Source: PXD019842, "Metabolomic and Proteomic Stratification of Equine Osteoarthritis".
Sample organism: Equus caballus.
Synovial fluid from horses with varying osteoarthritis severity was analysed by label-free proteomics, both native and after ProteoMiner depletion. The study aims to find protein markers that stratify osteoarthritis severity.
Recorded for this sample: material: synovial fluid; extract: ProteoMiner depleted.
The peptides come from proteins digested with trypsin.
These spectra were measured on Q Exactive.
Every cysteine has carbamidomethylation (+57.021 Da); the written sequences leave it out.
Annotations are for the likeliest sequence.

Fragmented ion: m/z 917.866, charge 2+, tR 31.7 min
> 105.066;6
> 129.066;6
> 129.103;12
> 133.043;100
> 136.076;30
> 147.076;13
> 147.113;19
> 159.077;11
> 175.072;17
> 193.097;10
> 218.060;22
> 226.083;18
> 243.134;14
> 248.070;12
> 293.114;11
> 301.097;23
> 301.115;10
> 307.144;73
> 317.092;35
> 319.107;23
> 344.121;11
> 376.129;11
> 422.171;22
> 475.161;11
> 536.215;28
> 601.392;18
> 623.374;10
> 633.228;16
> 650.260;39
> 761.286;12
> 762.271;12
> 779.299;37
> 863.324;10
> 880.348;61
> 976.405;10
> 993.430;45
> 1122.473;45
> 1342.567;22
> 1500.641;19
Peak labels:
133.043 → imm(C(cam))
307.144 → y2
880.348 → y7
1122.473 → y9
993.430 → y8
650.260 → y5
779.299 → y6
317.092 → b3-18
136.076 → imm(Y)
536.215 → y4
319.107 → int(CGT)
301.097 → int(CGT-18)
422.171 → y3
218.060 → int(CG)
1342.567 → y11
1500.641 → y13
147.113 → y1
175.072 → b2
633.228 → y5-17
243.134 → int(EL)
147.076 → a2
129.103 → y1-18
762.271 → y6-17
761.286 → y6-18
248.070 → int(SC)
293.114 → int(YE)
376.129 → int(CGTG)
344.121 → int(NND)
475.161 → b5-18
159.077 → int(GT)
976.405 → y8-17
863.324 → y7-17
Proposed peptide: SSCGTGYELTENNDCK
Chance of being right: 99%
Elemental formula: C71H111N21O32S2
Intensity explained: 91%
Backbone bonds with an ion: 12 of 15
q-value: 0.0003
Protein match: Fibulin-1 (FBLN1, A0A3Q2GXX5)
Position in protein: 248-263
Organism: Equus caballus
Measured neutral mass: 1833.717 Da